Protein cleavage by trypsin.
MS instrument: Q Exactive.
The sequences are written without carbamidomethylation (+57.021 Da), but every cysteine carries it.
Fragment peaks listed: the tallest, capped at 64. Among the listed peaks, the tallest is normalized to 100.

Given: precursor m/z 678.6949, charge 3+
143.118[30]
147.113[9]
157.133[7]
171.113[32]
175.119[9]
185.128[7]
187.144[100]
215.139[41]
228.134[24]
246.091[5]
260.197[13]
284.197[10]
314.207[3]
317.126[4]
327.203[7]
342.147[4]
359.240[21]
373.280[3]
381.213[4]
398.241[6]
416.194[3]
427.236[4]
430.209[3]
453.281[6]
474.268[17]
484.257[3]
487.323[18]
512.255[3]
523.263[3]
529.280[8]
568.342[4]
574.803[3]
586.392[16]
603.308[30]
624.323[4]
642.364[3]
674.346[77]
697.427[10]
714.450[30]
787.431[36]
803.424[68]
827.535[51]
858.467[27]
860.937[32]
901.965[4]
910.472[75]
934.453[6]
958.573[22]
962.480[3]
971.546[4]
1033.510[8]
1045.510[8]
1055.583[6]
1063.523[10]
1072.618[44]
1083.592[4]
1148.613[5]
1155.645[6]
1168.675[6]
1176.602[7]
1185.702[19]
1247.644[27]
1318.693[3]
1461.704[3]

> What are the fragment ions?
175.12: y1 +R
359.24: y3 +IA
474.27: y4 +D
603.31: y5 +E
674.35: y6 +A
787.43: y7 +I
858.47: y8 +A
971.55: y9 +L
1155.65: y11 +PS
1318.69: y12 +Y
803.42: y14++ +MR
860.94: y15++ +D
910.47: y16++ +V
215.14: b2 +TL
314.21: b3 +V
1063.52: b9
1176.60: b10 +L
1247.64: b11 +A
624.32: b11++
901.97: y16-NH3++
1045.51: b9-H2O
523.26: b9-H2O++
187.14: a2
1148.61: a10
157.13: internal LA-CO
185.13: internal LA

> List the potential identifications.
TLVDMRYPSLAIAEDIAR
Confidence: very high, 99%
Further peaks fit a co-eluting peptide: AVINMLQVNILK/2 at m/z 678.41, with y1 147.11, b2 171.11, y2 260.20, b3 284.20, y3 373.28, b4 398.24, y4 487.32, b5 529.28, y5 586.39, b6 642.36, y6 714.45, y7 827.54, y8 958.57, y9 1072.62, y10 1185.70